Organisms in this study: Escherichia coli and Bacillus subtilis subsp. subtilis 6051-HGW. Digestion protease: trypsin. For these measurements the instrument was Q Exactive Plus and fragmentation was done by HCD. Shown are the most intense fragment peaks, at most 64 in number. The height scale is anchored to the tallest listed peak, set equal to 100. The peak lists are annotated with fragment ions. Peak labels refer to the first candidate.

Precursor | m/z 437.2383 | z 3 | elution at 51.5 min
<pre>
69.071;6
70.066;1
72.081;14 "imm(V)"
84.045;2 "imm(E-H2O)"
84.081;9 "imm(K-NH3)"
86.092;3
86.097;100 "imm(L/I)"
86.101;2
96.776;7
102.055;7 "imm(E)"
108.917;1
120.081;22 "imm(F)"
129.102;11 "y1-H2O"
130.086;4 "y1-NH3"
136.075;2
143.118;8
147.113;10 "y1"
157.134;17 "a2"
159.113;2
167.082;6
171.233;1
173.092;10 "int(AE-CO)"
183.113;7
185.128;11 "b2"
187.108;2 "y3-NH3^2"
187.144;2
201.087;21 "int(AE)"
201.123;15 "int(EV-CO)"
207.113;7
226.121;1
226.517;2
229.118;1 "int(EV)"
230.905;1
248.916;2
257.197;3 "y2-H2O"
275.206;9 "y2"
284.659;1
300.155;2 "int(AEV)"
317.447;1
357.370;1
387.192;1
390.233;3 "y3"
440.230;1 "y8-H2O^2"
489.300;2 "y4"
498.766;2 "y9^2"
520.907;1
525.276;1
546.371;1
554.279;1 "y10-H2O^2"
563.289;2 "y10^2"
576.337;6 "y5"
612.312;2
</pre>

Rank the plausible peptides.
IAEVSSFSVDKK [0.99]

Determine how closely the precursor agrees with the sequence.
The calculated value is m/z 437.2381, and the resulting error is +0.4 ppm.

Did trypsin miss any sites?
1 skipped, after K11.